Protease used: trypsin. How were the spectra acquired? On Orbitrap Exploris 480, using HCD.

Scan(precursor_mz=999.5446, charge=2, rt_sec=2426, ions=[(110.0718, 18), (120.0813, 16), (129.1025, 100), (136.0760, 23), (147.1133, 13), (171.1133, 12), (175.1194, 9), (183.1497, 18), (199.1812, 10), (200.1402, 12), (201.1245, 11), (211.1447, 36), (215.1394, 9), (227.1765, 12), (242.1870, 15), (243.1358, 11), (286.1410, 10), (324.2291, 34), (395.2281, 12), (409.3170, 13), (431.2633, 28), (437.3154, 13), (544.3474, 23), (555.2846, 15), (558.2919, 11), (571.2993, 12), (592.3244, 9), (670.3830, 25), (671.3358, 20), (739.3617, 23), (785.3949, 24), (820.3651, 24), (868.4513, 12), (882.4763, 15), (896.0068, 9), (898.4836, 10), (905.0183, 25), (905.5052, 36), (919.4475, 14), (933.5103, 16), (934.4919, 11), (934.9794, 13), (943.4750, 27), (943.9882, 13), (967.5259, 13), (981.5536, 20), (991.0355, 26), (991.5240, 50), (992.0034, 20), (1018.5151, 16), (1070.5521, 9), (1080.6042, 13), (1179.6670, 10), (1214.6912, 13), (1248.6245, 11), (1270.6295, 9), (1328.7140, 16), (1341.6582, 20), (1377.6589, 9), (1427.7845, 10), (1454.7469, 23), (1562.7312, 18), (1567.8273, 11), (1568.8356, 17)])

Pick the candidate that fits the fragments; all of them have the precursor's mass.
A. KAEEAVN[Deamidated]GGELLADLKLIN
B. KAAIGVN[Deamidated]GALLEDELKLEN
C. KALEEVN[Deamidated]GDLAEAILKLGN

Best fit: C
The b and y ions that match come to 2 for A, 2 for B and 14 for C.

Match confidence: fairly confident
Fragment matches:
  200.1402 b2+
  286.1410 y3-NH3+
  431.2633 y4+
  544.3474 y5+
  571.2993 b11++
  670.3830 b6+
  671.3358 b13++
  896.0068 b17-H2O++
  905.0183 b17++
  933.5103 b18++
  991.0355 prec-NH3++
  1070.5521 b10+
  1270.6295 b12+
  1328.7140 y13+
  1341.6582 b13+
  1427.7845 y14+
  1454.7469 b14+
  1567.8273 b15+
  1568.8356 b15+ 13C